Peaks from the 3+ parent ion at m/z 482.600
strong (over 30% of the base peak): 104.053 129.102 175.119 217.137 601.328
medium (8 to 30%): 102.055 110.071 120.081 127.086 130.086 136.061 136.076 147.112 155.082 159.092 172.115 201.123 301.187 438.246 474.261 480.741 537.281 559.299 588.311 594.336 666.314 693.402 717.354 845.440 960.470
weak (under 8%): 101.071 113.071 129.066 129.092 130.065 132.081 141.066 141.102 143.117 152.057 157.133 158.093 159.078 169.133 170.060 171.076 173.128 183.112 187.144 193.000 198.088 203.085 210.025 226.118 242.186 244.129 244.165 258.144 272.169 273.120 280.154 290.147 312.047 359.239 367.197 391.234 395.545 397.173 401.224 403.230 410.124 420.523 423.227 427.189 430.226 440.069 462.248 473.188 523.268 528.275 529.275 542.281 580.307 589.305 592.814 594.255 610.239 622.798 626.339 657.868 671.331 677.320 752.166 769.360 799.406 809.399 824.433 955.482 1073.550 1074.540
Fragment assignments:
* 175.119 = y1 +R
* 290.147 = y2 +D
* 403.230 = y3 +I
* 474.261 = y4 +A
* 588.311 = y5 +N
* 717.354 = y6 +E
* 845.440 = y7 +K
* 423.227 = y7^2+
* 960.470 = y8 +D
* 480.741 = y8^2+
* 1073.550 = y9 +L
* 537.281 = y9^2+
* 401.224 = y10^3+ +K
* 657.868 = y11^2+ +L
* 601.328 = b5
* 158.093 = y1-17
* 273.120 = y2-17
* 528.275 = y9-18^2+
* 592.814 = y10-17^2+
* 955.482 = b8-17
* 217.137 = a2
* 102.055 = imm E
* 104.053 = imm M
Best match: MLKLDKENAIDR
Confidence: 50%
Not ruled out: MLKLDKENALDR 50%
Neutral mass: 1444.778 Da

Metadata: In terms of species, the sample is from Homo sapiens. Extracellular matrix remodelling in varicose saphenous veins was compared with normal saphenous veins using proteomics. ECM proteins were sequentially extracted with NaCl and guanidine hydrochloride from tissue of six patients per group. The sample: material: saphenous vein tissue; clinical group: varicose vein; extract: 4 M guanidine hydrochloride extract. Method used for fragmentation: HCD.